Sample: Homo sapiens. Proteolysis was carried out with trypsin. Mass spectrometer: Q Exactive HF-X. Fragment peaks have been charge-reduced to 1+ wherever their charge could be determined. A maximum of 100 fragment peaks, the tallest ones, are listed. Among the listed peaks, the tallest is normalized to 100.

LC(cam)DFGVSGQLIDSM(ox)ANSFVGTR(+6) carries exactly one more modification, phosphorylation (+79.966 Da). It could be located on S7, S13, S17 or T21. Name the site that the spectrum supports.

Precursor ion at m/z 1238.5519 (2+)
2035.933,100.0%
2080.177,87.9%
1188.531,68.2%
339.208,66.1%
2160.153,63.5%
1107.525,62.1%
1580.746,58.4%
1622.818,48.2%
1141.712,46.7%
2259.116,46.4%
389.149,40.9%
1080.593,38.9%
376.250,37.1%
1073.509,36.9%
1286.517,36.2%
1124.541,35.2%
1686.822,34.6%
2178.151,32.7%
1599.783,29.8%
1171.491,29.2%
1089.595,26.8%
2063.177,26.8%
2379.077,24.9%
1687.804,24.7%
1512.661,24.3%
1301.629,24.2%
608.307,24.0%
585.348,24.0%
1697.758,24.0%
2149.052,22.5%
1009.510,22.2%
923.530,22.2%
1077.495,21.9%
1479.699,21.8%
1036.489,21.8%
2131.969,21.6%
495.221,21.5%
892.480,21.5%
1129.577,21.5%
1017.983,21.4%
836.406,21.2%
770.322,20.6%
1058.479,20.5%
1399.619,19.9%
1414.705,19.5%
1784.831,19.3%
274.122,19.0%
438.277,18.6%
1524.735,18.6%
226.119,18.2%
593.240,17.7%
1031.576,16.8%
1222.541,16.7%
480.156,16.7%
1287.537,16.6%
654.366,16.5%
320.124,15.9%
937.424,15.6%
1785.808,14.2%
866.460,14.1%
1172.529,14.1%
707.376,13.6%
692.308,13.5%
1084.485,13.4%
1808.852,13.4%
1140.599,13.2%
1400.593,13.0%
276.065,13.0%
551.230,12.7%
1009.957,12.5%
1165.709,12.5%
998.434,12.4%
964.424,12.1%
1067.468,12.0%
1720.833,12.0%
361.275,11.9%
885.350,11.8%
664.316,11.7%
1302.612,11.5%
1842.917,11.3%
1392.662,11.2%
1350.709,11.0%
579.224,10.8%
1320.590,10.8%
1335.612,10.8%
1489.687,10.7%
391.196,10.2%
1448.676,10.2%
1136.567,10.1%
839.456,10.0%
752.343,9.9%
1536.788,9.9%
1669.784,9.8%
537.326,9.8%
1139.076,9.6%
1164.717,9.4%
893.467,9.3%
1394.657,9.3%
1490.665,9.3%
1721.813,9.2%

ion(s): y6 at 752.343, y8 at 937.424 and b13 at 1392.662 | fits: S17 | does not fit: S13. Supporting ion data: y3 at 339.208, y4 at 438.277 and y5 at 585.348. Fit: S17, not T21. y10 at 1171.491, y11 at 1286.517 and y15 at 1697.758 will fit S17 but will not fit S7. The position is S17, as in LC(cam)DFGVSGQLIDSM(ox)ANS(ph)FVGTR(+6).

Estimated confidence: 99%
Ions assigned:
b2	274.12
internal-DFG	320.12
y3	339.21
b3	389.15
internal-FGVS	391.20
y4	438.28
internal-C(cam)DFG	480.16
y5	585.35
b5	593.24
y6-H3PO4	654.37
a6	664.32
b6	692.31
y6	752.34
y8-H3PO4	839.46
y8	937.42
b9	964.42
y10-H3PO4	1073.51
b10	1077.50
y10	1171.49
y11-H3PO4	1188.53
y11	1286.52
y12-H3PO4	1301.63
y12-CH4SO	1335.61
b13	1392.66
y12	1399.62
y13-H3PO4	1414.71
y15-H3PO4	1599.78
y16-H3PO4	1686.82
y15	1697.76
y18-H3PO4	1842.92